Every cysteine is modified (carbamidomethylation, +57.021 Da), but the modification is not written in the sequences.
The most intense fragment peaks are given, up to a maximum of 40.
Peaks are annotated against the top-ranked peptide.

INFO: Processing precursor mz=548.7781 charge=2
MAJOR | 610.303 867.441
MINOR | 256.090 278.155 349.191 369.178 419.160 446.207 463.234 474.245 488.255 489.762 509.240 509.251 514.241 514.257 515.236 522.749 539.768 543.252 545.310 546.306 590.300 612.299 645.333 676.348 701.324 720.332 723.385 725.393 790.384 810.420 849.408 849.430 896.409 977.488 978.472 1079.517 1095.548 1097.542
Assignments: 278.155 is y2 | 349.191 is y3 | 446.207 is y4-NH3 | 463.234 is y4 | 539.768 is parent-H2O 2+ | 610.303 is y5 | 723.385 is y6 | 810.420 is y7 | 849.430 is y8-H2O | 867.441 is y8 | 977.488 is y9-H2O | 978.472 is y9-NH3
What it could be:
#1 TQGSLFNAMK (very strong)
Elemental formula: C47H77N13O15S
Matched intensity: 64%
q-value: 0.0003
Neutral mass: 1095.542 Da

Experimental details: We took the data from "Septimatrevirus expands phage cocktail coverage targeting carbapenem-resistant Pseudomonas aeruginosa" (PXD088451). The proteins were cleaved with trypsin. The peptides were measured on timsTOF HT.